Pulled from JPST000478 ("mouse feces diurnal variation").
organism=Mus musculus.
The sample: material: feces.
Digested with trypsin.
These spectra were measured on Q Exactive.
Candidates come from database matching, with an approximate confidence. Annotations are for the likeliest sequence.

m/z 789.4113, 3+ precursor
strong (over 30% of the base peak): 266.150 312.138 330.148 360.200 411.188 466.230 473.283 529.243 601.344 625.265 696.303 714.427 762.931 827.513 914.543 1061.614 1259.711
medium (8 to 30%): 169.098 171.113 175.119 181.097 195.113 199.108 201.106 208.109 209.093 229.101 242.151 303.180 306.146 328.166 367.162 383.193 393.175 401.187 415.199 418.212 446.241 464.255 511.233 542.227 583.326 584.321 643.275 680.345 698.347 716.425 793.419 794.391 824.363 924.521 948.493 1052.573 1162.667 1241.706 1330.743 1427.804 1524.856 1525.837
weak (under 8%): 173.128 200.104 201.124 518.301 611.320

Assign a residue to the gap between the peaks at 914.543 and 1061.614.
Delta = 147.071; match: phenylalanine (F) (residue mass 147.068).

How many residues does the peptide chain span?
Residue count: 22.

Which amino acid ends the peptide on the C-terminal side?
Arginine [R].

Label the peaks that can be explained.
175.119 y1 | 303.180 y2 | 360.200 y3 | 473.283 y4 | 601.344 y5 | 714.427 y6 | 827.513 y7 | 914.543 y8 | 1061.614 y9 | 1162.667 y10 | 1259.711 y11 | 1330.743 y12 | 1427.804 y13 | 1524.856 y14 | 762.931 y14 2+ | 411.188 b4 | 542.227 b5 | 643.275 b6 | 584.321 y5-NH3 | 1241.706 y11-H2O | 393.175 b4-H2O | 625.265 b6-H2O | 696.303 b7-H2O | 824.363 b8-H2O | 383.193 a4 | 169.098 internal PA | 171.113 internal IG | 173.128 internal SL-CO | 181.097 internal TP-H2O | 195.113 internal PP | 199.108 internal TP | 200.104 internal AQ | 201.106 internal PM-CO | 201.124 internal SL | 229.101 internal PM | 242.151 internal LQ | 266.150 internal PPA | 312.138 internal TPM-H2O | 330.148 internal TPM | 401.187 internal PMTA | 464.255 internal PPAPT | 529.243 internal PMTAQ | 611.320 internal PPAPTF

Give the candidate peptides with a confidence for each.
[Gln->pyro-Glu]-QTTPMTAQPPAPTFSLLQIGQR
Reliability: almost certain

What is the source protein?
Calcium-activated chloride channel regulator 1 (Clca1, Q9D7Z6), residues 285 to 306.

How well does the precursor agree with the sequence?
Calculation gives m/z 789.4106, hence an error of +0.9 ppm.